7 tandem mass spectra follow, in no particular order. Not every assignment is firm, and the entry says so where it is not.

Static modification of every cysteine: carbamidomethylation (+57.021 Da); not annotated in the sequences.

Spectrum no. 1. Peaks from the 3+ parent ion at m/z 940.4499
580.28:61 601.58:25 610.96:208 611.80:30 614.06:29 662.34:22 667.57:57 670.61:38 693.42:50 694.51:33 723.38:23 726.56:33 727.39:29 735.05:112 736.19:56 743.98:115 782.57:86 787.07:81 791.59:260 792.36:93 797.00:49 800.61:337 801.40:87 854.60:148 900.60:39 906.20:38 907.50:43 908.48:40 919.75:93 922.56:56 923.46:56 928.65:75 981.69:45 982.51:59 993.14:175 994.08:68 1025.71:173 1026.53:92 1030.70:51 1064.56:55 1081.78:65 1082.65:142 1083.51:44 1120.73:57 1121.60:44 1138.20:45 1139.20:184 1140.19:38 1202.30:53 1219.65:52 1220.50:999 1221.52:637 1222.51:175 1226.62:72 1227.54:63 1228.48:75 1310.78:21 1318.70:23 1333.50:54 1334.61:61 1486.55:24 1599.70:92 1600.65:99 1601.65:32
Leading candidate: GTK[Label:13C(6)15N(2)]QEEFESIEEALPDTDVLYMTR[Label:13C(6)15N(4)] (90%)
Chemical formula: C109[13C]12H189N23[15N]6O45S; Precursor error: -2.1 ppm; Protein's organism: Homo sapiens; Observed mass: 2818.328 Da
Ions assigned: 580.28 y4+ | 693.42 y5+ | 907.50 y7+ | 1220.50 y10+ | 610.96 y10++ | 1333.50 y11+ | 1486.55 b13+ | 743.98 b13++ | 1599.70 b14+ | 800.61 b14++ | 1120.73 b20++ | 735.05 b13-H2O++ | 791.59 b14-H2O++ | 1221.52 y10+ M+1 | 1600.65 b14+ M+1

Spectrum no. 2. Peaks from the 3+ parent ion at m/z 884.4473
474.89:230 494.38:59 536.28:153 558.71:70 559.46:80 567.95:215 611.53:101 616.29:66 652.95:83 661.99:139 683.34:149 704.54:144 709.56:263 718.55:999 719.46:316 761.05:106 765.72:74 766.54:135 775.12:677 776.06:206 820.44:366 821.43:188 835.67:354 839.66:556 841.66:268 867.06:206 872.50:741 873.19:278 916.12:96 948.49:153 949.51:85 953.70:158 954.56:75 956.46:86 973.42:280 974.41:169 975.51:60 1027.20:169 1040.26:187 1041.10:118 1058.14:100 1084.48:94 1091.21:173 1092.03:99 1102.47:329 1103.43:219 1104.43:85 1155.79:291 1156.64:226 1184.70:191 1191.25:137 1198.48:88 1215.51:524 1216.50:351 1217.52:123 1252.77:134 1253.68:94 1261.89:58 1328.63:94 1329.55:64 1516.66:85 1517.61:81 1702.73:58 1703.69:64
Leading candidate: LRHEFHKWSTIIENNFQEGHK selected as M+1 (99%)
Chemical formula: C120H176N36O33; Protein's organism: Homo sapiens; Observed mass: 2650.320 Da (M+1 peak)
Ions assigned: 973.42 y8+ | 1102.47 y9+ | 1215.51 y10+ | 1328.63 y11+ | 1516.66 y13+ | 1702.73 y14+ | 916.12 y15++ | 1058.14 y17++ | 1191.25 y19++ | 536.28 b4+ | 683.34 b5+ | 820.44 b6+ | 948.49 b7+ | 474.89 b7++ | 567.95 b8++ | 611.53 b9++ | 661.99 b10++ | 718.55 b11++ | 775.12 b12++ | 839.66 b13++ | 953.70 b15++ | 1027.20 b16++ | 1091.21 b17++ | 1155.79 b18++ | 1252.77 b20++ | 835.67 b20+++ | 956.46 y8-NH3+ | 1084.48 y9-H2O+ | 652.95 b10-H2O++ | 709.56 b11-H2O++ | 821.43 b6+ M+1 | 949.51 b7+ M+1 | 974.41 y8+ M+1 | 1103.43 y9+ M+1 | 1216.50 y10+ M+1 | 1329.55 y11+ M+1 | 1517.61 y13+ M+1 | 1703.69 y14+ M+1

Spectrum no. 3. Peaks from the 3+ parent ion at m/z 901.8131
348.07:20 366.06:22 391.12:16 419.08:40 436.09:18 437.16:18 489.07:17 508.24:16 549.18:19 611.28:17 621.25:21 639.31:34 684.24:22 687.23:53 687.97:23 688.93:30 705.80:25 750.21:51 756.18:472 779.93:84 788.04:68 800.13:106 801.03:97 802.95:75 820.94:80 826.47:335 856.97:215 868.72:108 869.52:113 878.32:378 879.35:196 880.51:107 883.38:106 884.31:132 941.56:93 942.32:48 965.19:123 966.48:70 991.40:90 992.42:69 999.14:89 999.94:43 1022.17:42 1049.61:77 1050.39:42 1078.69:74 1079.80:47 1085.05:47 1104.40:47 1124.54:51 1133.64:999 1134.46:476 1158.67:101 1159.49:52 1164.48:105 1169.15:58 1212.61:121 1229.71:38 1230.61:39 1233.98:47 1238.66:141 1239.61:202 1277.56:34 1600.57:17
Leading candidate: LICCDILDVLDK[Label:2H(4)]HLIPAANTGESK[Label:2H(4)] (99%)
Chemical formula: C116H187[2H]8N31O38S2; Precursor error: -1.8 ppm; Protein's organism: Homo sapiens; Observed mass: 2702.417 Da
Ions assigned: 639.31 y6+ | 878.32 y9+ | 991.40 y10+ | 965.19 y18++ | 1239.61 y22++ | 826.47 y22+++ | 800.13 b13++ | 856.97 b14++ | 1169.15 b21++ | 779.93 b21+++ | 1233.98 b22++ | 879.35 y9+ M+1 | 992.42 y10+ M+1

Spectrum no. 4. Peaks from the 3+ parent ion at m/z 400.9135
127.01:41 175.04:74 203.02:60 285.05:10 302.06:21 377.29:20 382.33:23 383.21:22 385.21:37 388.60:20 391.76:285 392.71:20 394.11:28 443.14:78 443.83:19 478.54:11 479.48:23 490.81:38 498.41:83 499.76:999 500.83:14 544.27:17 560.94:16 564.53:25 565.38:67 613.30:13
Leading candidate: AMLSTGFK[Label:2H(4)]IPK[Label:2H(4)] (75%)
Observed mass: 1199.719 Da
Ions assigned: 499.76 y9++ | 565.38 y10++ | 203.02 b2+ | 391.76 y7-NH3++ | 385.21 b4-H2O+ | 175.04 a2+

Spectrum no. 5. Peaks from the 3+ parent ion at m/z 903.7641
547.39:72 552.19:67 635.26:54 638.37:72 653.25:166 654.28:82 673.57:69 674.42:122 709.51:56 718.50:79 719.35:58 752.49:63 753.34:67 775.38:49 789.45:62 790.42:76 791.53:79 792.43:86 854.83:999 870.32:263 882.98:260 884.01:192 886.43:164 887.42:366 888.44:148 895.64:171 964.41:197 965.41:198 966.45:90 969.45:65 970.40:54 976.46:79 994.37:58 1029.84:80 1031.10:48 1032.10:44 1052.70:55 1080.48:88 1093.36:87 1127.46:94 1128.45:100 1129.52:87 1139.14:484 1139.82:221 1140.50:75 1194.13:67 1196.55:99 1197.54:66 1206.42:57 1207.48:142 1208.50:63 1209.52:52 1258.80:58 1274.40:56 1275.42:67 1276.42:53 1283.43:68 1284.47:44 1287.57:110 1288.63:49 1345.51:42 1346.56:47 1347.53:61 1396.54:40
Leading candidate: HGEEVTPEDVLSAAM[Oxidation]YPDVFAHFK[Label:2H(4)] (90%)
Chemical formula: C122H173[2H]4N29O39S; Precursor error: -0.9 ppm; Protein's organism: Homo sapiens; Observed mass: 2708.270 Da
Ions assigned: 653.25 y5+ | 964.41 y8+ | 1127.46 y9+ | 1345.51 y11+ | 552.19 b5+ | 994.37 b9+ | 1093.36 b10+ | 1346.56 b13-H2O+ | 654.28 y5+ M+1

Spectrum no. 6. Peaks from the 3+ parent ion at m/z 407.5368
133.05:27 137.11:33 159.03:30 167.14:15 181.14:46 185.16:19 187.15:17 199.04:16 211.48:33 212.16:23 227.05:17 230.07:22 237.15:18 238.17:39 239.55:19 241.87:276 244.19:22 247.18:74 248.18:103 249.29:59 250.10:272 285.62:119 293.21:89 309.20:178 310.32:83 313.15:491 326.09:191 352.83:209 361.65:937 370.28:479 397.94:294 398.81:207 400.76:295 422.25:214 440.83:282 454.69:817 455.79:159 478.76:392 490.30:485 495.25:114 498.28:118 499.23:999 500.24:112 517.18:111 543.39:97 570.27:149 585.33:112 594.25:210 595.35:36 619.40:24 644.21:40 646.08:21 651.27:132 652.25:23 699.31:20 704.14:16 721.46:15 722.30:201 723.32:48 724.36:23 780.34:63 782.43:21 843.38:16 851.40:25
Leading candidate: K[Label:13C(6)15N(2)]QPCEAWAGR[Label:13C(6)15N(4)] (99%)
Chemical formula: C39[13C]12H79N11[15N]6O15S; Precursor error: -0.1 ppm; Protein's organism: Homo sapiens; Observed mass: 1219.589 Da
Ions assigned: 313.15 y3+ | 499.23 y4+ | 250.10 y4++ | 570.27 y5+ | 285.62 y5++ | 699.31 y6+ | 478.76 y8++ | 133.05 b2++ | 651.27 b5+ | 326.09 b5++ | 722.30 b6+ | 361.65 b6++ | 454.69 b7++ | 490.30 b8++ | 247.18 b2-H2O+ | 248.18 b2-NH3+ | 352.83 b6-H2O++ | 159.03 immonium W | 500.24 y4+ M+1 | 652.25 b5+ M+1 | 723.32 b6+ M+1

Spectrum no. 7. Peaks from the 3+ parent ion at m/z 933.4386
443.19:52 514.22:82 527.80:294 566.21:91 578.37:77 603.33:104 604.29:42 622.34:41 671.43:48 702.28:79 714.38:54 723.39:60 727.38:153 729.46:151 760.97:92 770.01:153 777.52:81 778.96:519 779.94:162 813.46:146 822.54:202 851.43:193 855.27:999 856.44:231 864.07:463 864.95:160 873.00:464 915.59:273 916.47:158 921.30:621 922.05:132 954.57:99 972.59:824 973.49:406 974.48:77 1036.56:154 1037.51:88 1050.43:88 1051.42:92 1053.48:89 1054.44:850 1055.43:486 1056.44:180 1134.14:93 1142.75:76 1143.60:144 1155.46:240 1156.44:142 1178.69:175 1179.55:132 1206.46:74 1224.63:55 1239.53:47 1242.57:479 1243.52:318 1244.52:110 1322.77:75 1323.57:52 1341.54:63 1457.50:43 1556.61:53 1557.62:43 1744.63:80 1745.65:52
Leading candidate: R[Label:13C(6)15N(4)]ISSSSVQPCSEEVSTPQDSLAQCK[Label:13C(6)15N(2)] (90%)
Chemical formula: C99[13C]12H186N28[15N]6O45S2; Precursor error: -1.3 ppm; Protein's organism: Homo sapiens; Observed mass: 2797.294 Da
Ions assigned: 443.19 y3+ | 514.22 y4+ | 714.38 y6+ | 1054.44 y9+ | 527.80 y9++ | 1155.46 y10+ | 578.37 y10++ | 1242.57 y11+ | 1341.54 y12+ | 671.43 y12++ | 972.59 y17++ | 1036.56 y18++ | 727.38 b7+ | 855.27 b8+ | 1457.50 b13+ | 729.46 b13++ | 1556.61 b14+ | 778.96 b14++ | 822.54 b15++ | 1744.63 b16+ | 873.00 b16++ | 921.30 b17++ | 1178.69 b22++ | 1322.77 b24++ | 1224.63 y11-H2O+ | 770.01 b14-H2O++ | 813.46 b15-H2O++ | 864.07 b16-H2O++ | 1134.14 b21-H2O++ | 856.44 b8+ M+1 | 1055.43 y9+ M+1 | 1156.44 y10+ M+1 | 1243.52 y11+ M+1 | 1557.62 b14+ M+1 | 1745.65 b16+ M+1

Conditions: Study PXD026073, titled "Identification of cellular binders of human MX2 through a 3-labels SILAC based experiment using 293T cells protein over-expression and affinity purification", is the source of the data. This one is from Homo sapiens. Protease: trypsin. Recorded on LTQ Orbitrap Velos. Fragment tolerance: 0.5 m/z.